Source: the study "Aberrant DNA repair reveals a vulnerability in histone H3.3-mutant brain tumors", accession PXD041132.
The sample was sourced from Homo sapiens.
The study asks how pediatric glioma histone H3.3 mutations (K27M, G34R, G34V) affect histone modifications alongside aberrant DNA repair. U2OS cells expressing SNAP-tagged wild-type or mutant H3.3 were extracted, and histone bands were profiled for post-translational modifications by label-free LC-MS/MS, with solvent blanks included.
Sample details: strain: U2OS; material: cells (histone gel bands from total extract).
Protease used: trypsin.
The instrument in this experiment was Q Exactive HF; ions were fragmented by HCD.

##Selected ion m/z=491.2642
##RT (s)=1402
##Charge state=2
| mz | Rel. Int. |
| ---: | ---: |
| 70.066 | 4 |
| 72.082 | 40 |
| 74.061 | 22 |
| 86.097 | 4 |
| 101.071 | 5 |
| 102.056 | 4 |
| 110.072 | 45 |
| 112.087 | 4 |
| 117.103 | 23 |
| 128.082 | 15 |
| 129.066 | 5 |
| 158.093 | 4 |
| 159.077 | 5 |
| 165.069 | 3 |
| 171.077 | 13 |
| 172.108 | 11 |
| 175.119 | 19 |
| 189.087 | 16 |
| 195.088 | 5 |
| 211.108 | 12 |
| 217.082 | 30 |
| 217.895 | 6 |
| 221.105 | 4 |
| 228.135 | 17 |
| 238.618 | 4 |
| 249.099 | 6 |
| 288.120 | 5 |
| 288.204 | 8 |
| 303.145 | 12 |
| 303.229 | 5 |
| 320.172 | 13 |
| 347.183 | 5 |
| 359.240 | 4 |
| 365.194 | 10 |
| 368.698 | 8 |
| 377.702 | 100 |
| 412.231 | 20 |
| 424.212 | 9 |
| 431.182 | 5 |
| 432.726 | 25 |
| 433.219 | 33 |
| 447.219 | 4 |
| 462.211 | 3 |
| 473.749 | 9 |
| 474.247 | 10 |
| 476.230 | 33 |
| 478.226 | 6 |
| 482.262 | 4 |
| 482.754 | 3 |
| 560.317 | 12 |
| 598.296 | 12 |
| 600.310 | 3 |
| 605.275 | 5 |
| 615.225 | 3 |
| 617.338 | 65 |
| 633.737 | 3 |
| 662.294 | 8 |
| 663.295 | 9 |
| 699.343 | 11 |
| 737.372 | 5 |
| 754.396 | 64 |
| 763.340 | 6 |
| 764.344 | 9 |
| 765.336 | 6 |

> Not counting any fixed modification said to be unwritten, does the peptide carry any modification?
Reportable modification: yes; propionylation on K7.

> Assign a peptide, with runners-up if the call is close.
VQHGSNK(+56.03)R (very likely)

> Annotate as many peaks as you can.
imm(V)	72.082
imm(Q)	101.071
imm(H)	110.072
imm(R-NH3)	112.087
y1-NH3+	158.093
y1+	175.119
HG internal	195.088
b2-NH3+	211.108
b2+	228.135
b6-H2O++	303.145
b3-H2O+	347.183
y2+	359.240
b3+	365.194
y6-H2O++	368.698
y6++	377.702
y7-H2O++	432.726
y7-NH3++	433.219
parent-H2O++	482.262
parent-NH3++	482.754
y4+	560.317
y5-NH3+	600.310
b6-H2O+	605.275
y5+	617.338
y6-NH3+	737.372
y6+	754.396

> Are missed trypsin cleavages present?
No missed sites.

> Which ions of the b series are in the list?
b2 and b3.

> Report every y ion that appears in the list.
y1, y2, y4, y5 and y6.

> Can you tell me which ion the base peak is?
m/z 377.702: y6++, the last 6 residues (HGSNKR), charge 2+.